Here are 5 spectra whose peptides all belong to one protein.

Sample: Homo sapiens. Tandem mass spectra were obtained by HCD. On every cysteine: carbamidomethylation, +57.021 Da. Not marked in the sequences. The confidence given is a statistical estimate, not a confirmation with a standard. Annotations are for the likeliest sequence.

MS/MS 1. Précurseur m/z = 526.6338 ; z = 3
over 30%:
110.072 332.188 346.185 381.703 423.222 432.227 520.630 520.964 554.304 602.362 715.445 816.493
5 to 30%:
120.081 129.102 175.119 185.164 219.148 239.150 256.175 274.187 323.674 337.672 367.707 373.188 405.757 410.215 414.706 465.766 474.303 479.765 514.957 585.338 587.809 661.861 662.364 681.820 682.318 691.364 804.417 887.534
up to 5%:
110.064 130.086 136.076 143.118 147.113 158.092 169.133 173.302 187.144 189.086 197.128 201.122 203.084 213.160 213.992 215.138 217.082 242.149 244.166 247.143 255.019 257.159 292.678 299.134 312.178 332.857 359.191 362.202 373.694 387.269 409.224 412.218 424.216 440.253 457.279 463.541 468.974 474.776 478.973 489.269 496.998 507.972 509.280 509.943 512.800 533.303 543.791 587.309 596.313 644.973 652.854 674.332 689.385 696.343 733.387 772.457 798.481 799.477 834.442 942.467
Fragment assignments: y1+ (175.119); y2+ (274.187); y3+ (387.269); y4+ (474.303); y5+ (602.362); y6+ (715.445); y7+ (816.493); y8+ (887.534); y9++ (512.800); y11+++ (409.224); y12++ (661.861); b2+ (256.175); b5+ (554.304); b6+ (691.364); b6++ (346.185); b7++ (381.703); b8++ (432.227); b11++ (596.313); b12++ (652.854); y1-NH3+ (158.092); y2-NH3+ (257.159); y4-NH3+ (457.279); y5-NH3+ (585.338); y5-H2O++ (292.678); y7-H2O+ (798.481); b2-NH3+ (239.150); b6-NH3+ (674.332); b6-NH3++ (337.672); b7-NH3++ (373.188); b8-H2O++ (423.222); b9-H2O++ (479.765); b10-H2O++ (543.791); b11-H2O++ (587.309); precursor-H2O+++ (520.630); precursor-NH3+++ (520.964); int IV-CO (185.164); int TI-CO (187.144); int TI-H2O (197.128); int SI (201.122); int IV (213.160); int TI (215.138); int IQ (242.149); int PSN (299.134); Imm-H (110.072); y12++ M+1 (662.364)
Suggested sequence: VRPSNHATIQSIVR
Posterior probability: 99%

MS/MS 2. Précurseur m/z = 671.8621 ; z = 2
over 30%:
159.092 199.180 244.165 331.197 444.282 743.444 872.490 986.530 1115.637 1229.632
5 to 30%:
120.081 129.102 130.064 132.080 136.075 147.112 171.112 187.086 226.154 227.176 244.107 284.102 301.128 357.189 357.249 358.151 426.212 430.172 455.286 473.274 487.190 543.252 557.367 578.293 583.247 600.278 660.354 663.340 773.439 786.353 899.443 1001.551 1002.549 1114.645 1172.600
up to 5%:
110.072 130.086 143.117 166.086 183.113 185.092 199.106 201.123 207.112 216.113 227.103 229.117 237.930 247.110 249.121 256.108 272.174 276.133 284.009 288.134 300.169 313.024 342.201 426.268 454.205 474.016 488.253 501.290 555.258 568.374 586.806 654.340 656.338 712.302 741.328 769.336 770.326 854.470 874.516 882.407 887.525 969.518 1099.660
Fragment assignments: y1+ (147.112); y2+ (244.165); y3+ (331.197); y4+ (444.282); y5+ (557.367); y6+ (743.444); y7+ (872.490); y8+ (986.530); y9+ (1172.600); y9++ (586.806); y10+ (1229.632); b2+ (171.112); b3+ (357.189); b5+ (600.278); b6+ (786.353); b7+ (899.443); y1-H2O+ (129.102); y1-NH3+ (130.086); y2-H2O+ (226.154); y4-H2O+ (426.268); y7-H2O+ (854.470); y9-NH3++ (578.293); b4-NH3+ (454.205); b5-NH3+ (583.247); b6-NH3+ (769.336); b7-NH3+ (882.407); a2+ (143.117); precursor-NH3++ (663.340); int IS-H2O (183.113); int SP (185.092); int II-CO (199.180); int IS (201.123); int GW-CO (216.113); int II (227.176); int GW (244.107); int WI-CO (272.174); int WI (300.169); int WN (301.128); int GWN (358.151); int WNE (430.172); int GWNE (487.190); int NEWI (543.252); Imm-W (159.092)
Suggested sequence: IGWNEWIISPK
Posterior probability: 99%

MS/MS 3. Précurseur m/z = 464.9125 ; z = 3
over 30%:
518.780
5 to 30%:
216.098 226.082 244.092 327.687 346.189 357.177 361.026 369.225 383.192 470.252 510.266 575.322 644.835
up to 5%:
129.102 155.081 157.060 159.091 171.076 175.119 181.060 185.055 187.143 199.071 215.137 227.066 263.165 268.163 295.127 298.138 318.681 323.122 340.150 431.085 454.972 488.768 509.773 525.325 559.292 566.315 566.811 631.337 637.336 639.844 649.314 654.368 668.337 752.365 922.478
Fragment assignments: y1+ (175.119); y3+ (369.225); y4+ (525.325); y4++ (263.165); y5+ (654.368); y5++ (327.687); y8++ (470.252); y9++ (518.780); y9+++ (346.189); y10++ (575.322); y11++ (639.844); b2+ (244.092); b3+ (357.177); y5-NH3+ (637.336); y5-H2O++ (318.681); y6-NH3+ (752.365); y8-NH3+ (922.478); y9-H2O++ (509.773); y9-NH3++ (510.266); y10-H2O++ (566.315); y10-NH3++ (566.811); b2-H2O+ (226.082); b2-NH3+ (227.066); b3-NH3+ (340.150); a2+ (216.098); int PG (155.081); int LPG (268.163); int PGLD (383.192); int PGLDER (668.337)
Suggested sequence: NELPGLDERPPR
Posterior probability: 99%

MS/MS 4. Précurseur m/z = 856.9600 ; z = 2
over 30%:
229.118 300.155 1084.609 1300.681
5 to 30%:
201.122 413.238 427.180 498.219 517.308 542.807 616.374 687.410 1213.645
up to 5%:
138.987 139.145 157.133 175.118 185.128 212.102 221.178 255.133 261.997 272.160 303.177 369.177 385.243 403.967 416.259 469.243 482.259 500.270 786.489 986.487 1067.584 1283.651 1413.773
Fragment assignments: y1+ (175.118); y2+ (303.177); y3+ (416.259); y4+ (517.308); y5+ (616.374); y6+ (687.410); y7+ (786.489); y10+ (1084.609); y10++ (542.807); y11+ (1213.645); y12+ (1300.681); y13+ (1413.773); b2+ (229.118); b3+ (300.155); b4+ (413.238); b5+ (500.270); y10-NH3+ (1067.584); y12-NH3+ (1283.651); b5-H2O+ (482.259); a2+ (201.122); a3+ (272.160); a4+ (385.243); int LA-CO (157.133); int LA (185.128); int PN (212.102)
Suggested sequence: DLAISEPNSVAVTLQR
Posterior probability: 99%

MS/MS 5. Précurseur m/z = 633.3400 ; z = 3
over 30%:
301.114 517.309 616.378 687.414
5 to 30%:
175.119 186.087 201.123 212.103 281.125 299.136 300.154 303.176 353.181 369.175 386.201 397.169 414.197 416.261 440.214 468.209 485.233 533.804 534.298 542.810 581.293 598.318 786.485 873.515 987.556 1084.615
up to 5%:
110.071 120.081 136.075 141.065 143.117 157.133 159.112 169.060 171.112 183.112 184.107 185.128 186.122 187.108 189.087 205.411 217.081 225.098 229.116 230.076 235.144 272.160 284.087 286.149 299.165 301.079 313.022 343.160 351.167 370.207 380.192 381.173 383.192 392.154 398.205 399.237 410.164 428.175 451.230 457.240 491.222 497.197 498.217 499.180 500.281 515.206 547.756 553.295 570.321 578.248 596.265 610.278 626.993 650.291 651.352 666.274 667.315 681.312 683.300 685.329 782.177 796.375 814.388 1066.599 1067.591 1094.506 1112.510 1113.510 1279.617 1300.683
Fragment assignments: y1+ (175.119); y2+ (303.176); y3+ (416.261); y4+ (517.309); y5+ (616.378); y6+ (687.414); y7+ (786.485); y8+ (873.515); y9+ (987.556); y10+ (1084.615); y10++ (542.810); y12+ (1300.683); b2+ (186.087); b3+ (301.114); b4+ (414.197); b5+ (485.233); b6+ (598.318); b8+ (814.388); b11+ (1112.510); y2-NH3+ (286.149); y3-NH3+ (399.237); y4-NH3+ (500.281); y10-H2O+ (1066.599); y10-NH3+ (1067.591); y10-H2O++ (533.804); y10-NH3++ (534.298); b2-NH3+ (169.060); b3-NH3+ (284.087); b4-NH3+ (397.169); b5-NH3+ (468.209); b6-NH3+ (581.293); b8-H2O+ (796.375); b11-H2O+ (1094.506); a4+ (386.201); a5+ (457.240); a6+ (570.321); int VA-CO (143.117); int LA-CO (157.133); int SV-CO (159.112); int VA (171.112); int IS-H2O (183.112); int PN-CO (184.107); int LA (185.128); int SV (187.108); int SE-CO (189.087); int IS (201.123); int PN (212.103); int SE (217.081); int DL (229.116); int ND (230.076); int AIS (272.160); int PNS-H2O (281.125); int PNS (299.136); int DLA (300.154); int NDL (343.160); int PNSV (398.205); int SEPN (428.175); b11+ M+1 (1113.510)
Suggested sequence: ANDLAISEPNSVAVTLQR
Posterior probability: 99%

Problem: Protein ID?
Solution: Growth/differentiation factor 10 (GDF10, P55107).

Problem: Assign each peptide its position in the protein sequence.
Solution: ANDLAISEPNSVAVTLQR (248-265), DLAISEPNSVAVTLQR (250-265), NELPGLDERPPR (301-312), IGWNEWIISPK (388-398), VRPSNHATIQSIVR (417-430).

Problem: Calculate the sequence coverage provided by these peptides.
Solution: covered=55; length=478 residues; coverage=12%